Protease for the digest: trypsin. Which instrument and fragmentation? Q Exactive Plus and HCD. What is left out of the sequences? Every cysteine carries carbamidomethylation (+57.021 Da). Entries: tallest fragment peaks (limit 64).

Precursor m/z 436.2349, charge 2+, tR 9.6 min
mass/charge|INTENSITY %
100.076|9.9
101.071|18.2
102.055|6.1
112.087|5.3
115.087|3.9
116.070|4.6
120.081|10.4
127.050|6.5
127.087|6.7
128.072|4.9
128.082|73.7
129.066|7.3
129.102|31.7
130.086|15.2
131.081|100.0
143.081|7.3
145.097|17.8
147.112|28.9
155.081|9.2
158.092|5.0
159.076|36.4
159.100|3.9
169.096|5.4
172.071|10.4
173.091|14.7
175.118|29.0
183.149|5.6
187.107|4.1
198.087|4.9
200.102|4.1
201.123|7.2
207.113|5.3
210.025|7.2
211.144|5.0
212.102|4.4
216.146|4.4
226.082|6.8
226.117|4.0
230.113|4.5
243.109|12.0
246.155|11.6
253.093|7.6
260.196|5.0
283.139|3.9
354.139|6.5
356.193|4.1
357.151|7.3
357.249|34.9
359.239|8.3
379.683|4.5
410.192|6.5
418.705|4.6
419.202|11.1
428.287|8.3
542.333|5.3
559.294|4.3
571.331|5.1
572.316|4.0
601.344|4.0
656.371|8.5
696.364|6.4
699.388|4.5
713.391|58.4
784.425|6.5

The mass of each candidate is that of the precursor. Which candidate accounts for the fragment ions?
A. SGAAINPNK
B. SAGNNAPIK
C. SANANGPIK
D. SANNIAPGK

B

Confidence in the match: 0.99
Annotation: internal AG-CO 101.071; internal AG 129.066; y1-H2O 129.102; y1-NH3 130.086; a2 131.081; y1 147.112; b2 159.076; internal AP 169.096; internal GN 172.071; internal PI-CO 183.149; b3-H2O 198.087; internal PI 211.144; internal AGN 243.109; y2 260.196; internal NAP 283.139; internal AGNN 357.151; y3 357.249; y4 428.287; y5 542.333; y6 656.371; y7-NH3 696.364; y7 713.391; y8 784.425